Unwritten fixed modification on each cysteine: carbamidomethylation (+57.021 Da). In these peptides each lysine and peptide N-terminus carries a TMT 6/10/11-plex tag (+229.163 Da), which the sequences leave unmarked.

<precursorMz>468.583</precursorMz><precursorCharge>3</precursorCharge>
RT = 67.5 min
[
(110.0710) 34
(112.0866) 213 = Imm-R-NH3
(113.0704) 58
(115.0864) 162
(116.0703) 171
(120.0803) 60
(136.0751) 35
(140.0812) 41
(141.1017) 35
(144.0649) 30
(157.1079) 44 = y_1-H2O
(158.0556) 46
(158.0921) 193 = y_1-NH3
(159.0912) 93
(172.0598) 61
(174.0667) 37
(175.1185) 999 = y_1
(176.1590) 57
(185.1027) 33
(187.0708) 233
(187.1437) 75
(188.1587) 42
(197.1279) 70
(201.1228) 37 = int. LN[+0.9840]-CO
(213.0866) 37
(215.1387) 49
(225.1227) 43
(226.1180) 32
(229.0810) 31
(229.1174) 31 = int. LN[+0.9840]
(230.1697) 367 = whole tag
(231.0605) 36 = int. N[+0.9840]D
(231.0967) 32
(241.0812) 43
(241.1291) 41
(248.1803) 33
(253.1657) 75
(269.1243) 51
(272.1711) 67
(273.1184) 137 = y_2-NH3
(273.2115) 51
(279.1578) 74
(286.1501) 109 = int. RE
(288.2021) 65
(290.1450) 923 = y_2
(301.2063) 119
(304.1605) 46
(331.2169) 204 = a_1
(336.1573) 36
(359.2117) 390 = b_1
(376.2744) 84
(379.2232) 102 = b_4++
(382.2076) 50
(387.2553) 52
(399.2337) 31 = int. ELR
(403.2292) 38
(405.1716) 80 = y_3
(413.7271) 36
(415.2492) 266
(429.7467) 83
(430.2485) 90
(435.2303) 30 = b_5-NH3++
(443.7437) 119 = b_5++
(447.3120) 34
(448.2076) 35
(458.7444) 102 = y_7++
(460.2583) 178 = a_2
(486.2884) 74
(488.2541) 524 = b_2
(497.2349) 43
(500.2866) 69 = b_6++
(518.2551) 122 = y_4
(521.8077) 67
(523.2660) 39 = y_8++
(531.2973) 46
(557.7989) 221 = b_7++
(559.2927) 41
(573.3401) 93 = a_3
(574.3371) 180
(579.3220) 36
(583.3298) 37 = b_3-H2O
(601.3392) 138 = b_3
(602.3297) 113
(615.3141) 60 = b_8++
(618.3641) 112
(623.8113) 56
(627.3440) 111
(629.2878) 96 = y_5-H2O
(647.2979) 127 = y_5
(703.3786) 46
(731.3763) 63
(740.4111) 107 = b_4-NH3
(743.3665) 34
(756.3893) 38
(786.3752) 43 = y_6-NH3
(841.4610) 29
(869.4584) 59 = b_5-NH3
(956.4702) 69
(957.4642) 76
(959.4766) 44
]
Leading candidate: EELRELN[+0.9840]DR
Est. probability: 0.99
Mods: deamidation on N7
Calculated mass: 1402.7255 Da
Share of listed intensity explained: 58%
Cleavages seen: 8 of 8
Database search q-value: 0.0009
Neutral mass: 1402.727 Da
Order not shown by the fragments: none

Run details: The sample comes from Homo sapiens. The study asks how pancreatic cancer cells adapt to pharmacologic inhibition of the amino acid transporter LAT1. MIA PaCa-2 cells were treated with the LAT1 inhibitor JPH203, and a second experiment combined it with the AKT inhibitor MK-2206. Each experiment is one TMT-multiplexed set: the phosphoproteomics set was enriched by IMAC and run as several fractions, and the combination set was run as two runs. Recorded for this sample: strain: MIA PaCa-2; material: cells. Cleavage enzyme: trypsin. Instrument | Q Exactive.